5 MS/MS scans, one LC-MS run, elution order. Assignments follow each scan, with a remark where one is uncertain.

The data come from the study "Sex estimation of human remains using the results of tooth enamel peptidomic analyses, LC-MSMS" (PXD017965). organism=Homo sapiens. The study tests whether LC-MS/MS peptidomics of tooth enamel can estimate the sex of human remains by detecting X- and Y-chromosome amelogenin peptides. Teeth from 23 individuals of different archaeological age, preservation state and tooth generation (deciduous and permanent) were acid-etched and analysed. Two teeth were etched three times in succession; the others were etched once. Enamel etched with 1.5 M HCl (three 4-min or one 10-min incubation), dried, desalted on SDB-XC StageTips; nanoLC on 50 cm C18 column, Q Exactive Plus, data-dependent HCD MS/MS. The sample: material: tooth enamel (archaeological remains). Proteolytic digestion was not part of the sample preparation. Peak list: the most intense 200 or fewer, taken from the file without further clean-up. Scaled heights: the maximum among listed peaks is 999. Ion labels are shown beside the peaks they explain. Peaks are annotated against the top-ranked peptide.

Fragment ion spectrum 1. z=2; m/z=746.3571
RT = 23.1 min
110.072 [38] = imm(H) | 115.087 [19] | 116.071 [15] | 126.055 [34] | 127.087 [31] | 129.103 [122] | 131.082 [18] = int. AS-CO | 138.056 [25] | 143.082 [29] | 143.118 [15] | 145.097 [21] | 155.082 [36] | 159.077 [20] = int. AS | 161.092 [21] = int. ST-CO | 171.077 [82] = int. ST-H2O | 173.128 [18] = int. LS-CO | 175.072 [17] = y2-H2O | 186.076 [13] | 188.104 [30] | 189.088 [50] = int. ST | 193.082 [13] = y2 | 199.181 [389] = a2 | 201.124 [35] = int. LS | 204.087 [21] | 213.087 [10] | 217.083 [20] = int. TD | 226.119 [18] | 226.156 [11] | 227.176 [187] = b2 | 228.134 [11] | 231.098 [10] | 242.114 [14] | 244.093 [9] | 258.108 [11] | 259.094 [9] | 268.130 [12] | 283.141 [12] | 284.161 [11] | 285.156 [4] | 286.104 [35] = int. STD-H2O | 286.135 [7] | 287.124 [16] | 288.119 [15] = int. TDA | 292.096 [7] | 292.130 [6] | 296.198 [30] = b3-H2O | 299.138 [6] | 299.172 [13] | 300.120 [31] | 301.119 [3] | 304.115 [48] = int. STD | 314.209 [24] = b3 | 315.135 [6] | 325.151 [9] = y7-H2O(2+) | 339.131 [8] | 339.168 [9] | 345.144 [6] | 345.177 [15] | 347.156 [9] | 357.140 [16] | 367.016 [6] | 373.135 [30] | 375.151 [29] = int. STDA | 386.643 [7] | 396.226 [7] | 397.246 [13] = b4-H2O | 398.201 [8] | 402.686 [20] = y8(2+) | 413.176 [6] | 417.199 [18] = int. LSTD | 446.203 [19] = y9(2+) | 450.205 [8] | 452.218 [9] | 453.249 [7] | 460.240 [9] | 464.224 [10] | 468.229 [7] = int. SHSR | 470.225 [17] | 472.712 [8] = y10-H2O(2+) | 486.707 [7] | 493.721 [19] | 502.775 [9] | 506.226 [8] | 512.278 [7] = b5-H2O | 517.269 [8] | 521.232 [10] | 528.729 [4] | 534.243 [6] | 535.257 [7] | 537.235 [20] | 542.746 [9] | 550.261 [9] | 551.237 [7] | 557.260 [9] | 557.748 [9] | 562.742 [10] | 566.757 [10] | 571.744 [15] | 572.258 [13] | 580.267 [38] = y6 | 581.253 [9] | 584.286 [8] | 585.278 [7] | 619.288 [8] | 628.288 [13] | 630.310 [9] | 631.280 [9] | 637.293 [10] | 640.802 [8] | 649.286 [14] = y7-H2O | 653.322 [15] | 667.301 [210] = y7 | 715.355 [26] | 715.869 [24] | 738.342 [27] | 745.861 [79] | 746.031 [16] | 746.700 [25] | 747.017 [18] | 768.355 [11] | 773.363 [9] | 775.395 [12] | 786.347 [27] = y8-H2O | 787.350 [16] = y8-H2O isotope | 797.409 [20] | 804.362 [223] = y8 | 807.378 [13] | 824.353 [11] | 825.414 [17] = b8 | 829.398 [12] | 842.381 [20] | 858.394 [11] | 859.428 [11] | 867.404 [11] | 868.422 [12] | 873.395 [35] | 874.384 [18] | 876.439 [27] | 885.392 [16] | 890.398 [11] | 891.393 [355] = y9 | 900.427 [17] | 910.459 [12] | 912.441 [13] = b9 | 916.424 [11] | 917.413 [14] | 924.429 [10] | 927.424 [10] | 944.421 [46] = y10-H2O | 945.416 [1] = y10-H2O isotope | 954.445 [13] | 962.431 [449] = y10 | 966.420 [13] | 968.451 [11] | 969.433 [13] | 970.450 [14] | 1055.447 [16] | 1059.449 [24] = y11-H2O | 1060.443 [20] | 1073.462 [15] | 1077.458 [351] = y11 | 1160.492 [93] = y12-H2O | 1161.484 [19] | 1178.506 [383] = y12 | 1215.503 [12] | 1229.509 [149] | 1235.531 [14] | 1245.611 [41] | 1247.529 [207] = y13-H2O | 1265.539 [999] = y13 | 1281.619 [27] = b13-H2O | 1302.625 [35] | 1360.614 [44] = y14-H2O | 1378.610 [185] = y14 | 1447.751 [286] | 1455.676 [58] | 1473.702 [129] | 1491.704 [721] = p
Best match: LLSTDASHSRGSSSS (almost certain)
Precursor mass error: +2.4 ppm
Cleavages seen: 10 of 14
Protein's organism: Homo sapiens
Residues the ladder does not order: R10-S13

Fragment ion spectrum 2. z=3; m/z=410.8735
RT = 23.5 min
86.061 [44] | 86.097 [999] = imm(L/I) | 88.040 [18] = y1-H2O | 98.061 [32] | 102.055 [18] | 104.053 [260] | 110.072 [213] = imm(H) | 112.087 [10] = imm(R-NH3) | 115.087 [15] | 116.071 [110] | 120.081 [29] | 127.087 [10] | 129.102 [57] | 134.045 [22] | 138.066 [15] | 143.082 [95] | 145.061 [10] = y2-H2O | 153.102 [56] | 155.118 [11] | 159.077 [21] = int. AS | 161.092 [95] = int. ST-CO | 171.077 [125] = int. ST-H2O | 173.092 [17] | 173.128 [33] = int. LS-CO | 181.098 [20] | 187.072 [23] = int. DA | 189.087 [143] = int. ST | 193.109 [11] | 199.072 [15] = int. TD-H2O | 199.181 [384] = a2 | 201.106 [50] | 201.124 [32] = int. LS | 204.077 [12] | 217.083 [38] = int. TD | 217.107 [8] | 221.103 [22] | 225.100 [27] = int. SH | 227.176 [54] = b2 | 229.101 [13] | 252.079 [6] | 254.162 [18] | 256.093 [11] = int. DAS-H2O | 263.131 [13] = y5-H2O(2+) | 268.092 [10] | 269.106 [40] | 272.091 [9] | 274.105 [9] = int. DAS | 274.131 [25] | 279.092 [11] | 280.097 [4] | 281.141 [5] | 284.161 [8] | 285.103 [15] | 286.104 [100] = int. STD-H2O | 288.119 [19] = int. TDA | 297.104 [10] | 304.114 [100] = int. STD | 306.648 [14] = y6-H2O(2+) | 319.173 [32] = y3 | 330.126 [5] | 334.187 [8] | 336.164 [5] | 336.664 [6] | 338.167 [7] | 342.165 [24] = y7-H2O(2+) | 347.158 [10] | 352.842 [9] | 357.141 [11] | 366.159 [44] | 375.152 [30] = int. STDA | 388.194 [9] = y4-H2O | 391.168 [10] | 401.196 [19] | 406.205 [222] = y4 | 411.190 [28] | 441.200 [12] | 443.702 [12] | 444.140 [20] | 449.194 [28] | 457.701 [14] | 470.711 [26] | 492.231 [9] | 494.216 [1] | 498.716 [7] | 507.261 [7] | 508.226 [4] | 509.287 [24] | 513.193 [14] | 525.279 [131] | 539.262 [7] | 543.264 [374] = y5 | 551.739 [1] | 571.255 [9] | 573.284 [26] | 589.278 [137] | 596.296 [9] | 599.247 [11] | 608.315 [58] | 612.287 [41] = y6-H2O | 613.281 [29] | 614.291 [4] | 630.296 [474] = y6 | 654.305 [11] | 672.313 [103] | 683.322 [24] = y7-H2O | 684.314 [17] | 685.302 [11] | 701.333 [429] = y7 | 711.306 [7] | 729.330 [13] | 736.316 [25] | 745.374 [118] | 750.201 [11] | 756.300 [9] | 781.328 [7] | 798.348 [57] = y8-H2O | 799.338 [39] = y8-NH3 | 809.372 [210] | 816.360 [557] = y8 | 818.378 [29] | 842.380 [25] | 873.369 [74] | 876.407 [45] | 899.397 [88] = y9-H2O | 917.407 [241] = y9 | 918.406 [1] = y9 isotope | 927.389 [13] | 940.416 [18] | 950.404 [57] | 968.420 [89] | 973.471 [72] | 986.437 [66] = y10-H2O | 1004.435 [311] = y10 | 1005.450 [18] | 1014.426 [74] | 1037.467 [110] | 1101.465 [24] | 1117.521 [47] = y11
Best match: LLSTDASHSRGS (almost certain)
Precursor mass error: -1.1 ppm
Cleavages seen: 9 of 11
Protein's organism: Homo sapiens
Residues the ladder does not order: R10-S12

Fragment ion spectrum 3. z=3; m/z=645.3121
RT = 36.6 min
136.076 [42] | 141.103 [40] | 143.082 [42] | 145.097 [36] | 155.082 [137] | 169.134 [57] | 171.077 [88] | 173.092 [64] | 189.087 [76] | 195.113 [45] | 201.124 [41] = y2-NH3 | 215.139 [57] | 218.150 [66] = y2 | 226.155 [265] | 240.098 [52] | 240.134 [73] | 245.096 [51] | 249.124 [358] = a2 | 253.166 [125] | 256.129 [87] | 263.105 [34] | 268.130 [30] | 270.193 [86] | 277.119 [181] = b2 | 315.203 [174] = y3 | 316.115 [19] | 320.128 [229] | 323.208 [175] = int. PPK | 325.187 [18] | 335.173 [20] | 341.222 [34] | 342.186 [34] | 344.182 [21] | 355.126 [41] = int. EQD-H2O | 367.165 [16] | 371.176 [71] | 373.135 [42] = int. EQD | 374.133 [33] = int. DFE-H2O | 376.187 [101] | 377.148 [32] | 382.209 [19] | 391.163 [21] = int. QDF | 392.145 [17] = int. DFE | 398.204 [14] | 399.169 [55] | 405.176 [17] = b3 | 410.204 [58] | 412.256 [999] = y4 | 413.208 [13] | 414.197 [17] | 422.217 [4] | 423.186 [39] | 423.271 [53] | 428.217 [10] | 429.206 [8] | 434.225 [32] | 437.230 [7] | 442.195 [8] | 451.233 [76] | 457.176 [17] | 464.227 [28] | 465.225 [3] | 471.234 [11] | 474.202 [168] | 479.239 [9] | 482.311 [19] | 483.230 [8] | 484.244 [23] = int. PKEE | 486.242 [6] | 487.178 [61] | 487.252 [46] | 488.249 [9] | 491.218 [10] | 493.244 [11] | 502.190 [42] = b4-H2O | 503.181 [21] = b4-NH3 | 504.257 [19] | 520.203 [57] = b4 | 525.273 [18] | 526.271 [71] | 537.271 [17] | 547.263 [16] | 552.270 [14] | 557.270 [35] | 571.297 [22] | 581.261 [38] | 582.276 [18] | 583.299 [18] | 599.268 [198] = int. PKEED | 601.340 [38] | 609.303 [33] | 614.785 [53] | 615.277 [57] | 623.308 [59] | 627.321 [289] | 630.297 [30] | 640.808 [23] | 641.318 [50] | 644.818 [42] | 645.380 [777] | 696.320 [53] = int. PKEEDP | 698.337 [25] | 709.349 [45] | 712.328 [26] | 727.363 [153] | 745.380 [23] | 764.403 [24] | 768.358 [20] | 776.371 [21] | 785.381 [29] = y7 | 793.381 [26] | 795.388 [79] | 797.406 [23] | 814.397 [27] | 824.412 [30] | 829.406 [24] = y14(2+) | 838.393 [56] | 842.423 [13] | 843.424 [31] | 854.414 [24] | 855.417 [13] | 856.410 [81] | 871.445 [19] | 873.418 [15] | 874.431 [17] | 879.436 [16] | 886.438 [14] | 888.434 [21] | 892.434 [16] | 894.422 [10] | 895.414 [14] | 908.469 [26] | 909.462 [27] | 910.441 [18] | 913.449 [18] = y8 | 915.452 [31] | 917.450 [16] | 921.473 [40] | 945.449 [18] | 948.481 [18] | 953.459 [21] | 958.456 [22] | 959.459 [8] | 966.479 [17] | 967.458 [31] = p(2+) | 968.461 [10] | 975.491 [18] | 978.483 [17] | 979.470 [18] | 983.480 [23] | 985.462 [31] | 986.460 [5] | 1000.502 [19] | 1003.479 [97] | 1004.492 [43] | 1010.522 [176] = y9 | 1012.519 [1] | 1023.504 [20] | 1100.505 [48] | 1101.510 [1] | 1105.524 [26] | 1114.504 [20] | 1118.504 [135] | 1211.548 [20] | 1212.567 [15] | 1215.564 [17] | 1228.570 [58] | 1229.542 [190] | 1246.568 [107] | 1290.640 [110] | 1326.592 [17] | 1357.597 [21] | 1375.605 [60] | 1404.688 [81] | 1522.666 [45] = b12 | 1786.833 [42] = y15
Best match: FEQDFEKPKEEDPPKA (almost certain)
Precursor mass error: +2.0 ppm
Cleavages seen: 10 of 15
Protein's organism: Homo sapiens
Residues the ladder does not order: F5-K7, E10-D12, K15-A16

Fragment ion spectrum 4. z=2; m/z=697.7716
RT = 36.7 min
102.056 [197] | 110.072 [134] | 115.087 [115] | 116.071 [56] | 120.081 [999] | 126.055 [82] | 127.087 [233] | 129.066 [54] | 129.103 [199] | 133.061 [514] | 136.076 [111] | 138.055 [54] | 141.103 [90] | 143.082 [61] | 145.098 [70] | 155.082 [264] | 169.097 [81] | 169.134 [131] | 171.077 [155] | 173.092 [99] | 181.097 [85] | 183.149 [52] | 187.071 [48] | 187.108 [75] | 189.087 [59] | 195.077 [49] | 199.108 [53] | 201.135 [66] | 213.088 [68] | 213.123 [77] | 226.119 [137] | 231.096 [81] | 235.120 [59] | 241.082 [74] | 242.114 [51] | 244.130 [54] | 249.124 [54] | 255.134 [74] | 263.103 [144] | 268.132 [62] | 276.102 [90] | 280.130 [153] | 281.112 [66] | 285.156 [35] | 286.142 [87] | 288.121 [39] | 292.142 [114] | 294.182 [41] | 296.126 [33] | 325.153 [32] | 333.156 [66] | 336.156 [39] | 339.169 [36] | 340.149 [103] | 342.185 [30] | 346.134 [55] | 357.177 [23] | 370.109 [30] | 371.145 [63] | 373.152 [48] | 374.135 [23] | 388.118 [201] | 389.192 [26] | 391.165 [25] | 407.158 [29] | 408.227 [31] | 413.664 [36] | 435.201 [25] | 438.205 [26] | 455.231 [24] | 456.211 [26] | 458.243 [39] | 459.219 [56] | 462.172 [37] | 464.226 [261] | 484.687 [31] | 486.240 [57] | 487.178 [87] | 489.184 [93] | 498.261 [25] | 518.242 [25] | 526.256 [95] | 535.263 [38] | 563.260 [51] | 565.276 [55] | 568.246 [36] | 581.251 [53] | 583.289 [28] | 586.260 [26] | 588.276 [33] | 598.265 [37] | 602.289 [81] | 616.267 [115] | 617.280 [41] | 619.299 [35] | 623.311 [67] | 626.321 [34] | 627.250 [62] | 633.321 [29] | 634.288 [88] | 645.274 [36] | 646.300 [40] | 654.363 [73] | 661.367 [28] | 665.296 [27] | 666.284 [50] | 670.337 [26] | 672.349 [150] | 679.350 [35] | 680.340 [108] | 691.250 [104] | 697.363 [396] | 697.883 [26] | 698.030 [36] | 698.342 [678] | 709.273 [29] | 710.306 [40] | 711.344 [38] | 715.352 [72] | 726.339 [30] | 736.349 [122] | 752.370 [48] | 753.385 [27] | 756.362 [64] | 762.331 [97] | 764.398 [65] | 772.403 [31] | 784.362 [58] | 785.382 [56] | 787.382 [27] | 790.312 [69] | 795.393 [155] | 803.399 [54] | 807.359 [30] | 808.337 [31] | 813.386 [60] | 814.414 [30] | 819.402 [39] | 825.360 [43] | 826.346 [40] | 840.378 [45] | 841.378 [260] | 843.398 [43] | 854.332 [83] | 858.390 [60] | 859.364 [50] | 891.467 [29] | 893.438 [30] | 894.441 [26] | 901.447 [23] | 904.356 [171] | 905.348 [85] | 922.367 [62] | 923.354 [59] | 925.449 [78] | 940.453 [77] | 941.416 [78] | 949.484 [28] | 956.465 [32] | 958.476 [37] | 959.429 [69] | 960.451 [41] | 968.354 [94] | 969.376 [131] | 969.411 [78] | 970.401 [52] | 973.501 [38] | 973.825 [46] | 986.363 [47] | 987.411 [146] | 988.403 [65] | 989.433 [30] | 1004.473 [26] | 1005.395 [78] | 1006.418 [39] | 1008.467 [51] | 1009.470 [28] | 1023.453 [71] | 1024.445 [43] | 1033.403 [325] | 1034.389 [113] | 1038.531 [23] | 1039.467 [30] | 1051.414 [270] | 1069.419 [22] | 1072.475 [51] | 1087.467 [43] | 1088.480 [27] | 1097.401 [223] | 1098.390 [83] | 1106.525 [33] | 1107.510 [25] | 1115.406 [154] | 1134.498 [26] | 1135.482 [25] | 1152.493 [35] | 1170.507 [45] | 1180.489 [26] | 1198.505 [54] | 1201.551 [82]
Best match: not identified

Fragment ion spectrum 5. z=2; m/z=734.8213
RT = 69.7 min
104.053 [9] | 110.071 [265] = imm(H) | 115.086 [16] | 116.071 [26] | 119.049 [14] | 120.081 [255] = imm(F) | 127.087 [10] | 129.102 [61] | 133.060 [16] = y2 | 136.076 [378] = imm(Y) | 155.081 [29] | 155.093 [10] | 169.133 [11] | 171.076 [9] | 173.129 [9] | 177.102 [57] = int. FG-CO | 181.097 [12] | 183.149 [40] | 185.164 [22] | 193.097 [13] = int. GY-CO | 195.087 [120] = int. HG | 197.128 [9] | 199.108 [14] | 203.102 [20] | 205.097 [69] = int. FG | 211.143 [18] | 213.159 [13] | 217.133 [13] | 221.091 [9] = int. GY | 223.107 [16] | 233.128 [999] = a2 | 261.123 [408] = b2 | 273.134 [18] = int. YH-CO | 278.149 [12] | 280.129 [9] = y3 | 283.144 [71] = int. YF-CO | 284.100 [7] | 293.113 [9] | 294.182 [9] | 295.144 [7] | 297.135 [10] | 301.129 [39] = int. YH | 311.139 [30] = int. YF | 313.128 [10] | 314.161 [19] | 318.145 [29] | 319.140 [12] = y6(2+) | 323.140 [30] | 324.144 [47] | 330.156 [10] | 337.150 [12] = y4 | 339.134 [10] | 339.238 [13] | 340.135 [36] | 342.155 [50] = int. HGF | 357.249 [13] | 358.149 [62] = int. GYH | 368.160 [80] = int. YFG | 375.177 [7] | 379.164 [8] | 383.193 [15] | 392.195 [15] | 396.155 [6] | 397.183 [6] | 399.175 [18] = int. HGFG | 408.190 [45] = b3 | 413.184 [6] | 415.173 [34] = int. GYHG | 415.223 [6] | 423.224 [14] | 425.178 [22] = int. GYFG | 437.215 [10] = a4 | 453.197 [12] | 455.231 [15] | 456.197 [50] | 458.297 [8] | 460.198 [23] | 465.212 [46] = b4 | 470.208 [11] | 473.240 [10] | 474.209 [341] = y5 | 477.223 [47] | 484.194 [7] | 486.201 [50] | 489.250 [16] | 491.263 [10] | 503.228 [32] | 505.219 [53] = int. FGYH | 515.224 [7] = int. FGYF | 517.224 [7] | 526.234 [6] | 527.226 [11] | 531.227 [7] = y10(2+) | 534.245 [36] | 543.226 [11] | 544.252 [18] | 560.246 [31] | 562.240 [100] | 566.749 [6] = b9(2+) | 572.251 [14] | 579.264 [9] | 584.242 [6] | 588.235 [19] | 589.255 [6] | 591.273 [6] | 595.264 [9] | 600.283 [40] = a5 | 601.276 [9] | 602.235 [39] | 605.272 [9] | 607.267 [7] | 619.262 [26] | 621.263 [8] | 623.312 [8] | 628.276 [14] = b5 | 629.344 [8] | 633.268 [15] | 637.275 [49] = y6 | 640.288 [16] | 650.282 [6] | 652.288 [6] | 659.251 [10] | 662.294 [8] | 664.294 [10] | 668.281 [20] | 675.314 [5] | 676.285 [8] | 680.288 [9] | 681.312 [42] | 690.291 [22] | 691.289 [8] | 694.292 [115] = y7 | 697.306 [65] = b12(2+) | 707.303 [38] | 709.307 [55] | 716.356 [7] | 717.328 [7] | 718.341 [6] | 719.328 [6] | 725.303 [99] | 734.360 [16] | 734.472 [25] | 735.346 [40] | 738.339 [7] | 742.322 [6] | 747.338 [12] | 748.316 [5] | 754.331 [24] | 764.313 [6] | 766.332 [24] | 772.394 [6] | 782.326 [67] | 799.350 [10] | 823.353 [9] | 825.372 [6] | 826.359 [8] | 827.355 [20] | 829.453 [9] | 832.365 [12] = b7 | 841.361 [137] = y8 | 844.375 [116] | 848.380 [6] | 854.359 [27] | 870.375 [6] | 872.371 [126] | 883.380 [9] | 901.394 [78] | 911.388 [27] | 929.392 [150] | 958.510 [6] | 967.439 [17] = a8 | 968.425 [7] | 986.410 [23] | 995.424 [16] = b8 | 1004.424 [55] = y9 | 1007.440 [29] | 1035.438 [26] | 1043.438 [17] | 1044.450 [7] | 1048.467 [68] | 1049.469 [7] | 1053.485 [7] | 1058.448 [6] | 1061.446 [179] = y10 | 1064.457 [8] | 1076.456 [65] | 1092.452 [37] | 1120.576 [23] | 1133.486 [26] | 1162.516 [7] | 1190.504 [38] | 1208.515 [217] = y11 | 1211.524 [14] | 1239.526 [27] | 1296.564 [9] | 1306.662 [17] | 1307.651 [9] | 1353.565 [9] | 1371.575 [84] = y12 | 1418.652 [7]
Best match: PYFGYFGYHGFGG (almost certain)
Precursor mass error: +2.2 ppm
Cleavages seen: 12 of 12
Protein's organism: Homo sapiens
Residues the ladder does not order: none